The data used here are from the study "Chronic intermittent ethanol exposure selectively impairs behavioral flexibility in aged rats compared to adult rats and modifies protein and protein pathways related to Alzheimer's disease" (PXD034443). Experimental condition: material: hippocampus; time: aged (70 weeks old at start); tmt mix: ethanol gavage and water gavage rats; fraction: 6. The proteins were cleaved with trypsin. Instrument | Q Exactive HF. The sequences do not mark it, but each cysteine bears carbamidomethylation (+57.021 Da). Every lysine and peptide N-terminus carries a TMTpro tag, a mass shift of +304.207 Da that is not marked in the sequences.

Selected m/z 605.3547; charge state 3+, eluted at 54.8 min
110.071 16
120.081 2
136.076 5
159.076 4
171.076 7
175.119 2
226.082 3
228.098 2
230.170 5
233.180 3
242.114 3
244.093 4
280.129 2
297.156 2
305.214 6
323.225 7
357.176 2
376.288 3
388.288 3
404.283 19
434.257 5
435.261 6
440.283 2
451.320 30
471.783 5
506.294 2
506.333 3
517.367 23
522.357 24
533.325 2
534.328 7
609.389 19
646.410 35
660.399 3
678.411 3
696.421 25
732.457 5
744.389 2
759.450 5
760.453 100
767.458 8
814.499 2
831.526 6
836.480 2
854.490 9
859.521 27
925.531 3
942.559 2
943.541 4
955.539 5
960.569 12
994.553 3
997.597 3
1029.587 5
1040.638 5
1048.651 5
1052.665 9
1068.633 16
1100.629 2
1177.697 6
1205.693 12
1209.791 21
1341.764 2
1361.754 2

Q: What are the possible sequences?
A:
1. VIENVTSASSAK - almost certain

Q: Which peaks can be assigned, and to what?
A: internal SA (159.076); internal EN-H2O (226.082); internal EN (244.093); cleaved tag (305.214); internal IEN (357.176); a_1 (376.288); b_1 (404.283); y_1 (451.320); b_2 (517.367); y_2 (522.357); y_3 (609.389); b_3 (646.410); y_4-H2O (678.411); y_4 (696.421); a_4 (732.457); b_4 (760.453); y_5 (767.458); a_5 (831.526); y_6-H2O (836.480); y_6 (854.490); b_5 (859.521); b_6-H2O (942.559); b_6-NH3 (943.541); y_7 (955.539); b_6 (960.569); b_7-H2O (1029.587); b_8-H2O (1100.629)

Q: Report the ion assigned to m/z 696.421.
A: The signal at m/z 696.421 corresponds to y_4, namely the last 4 residues (SSAK), charge 1+.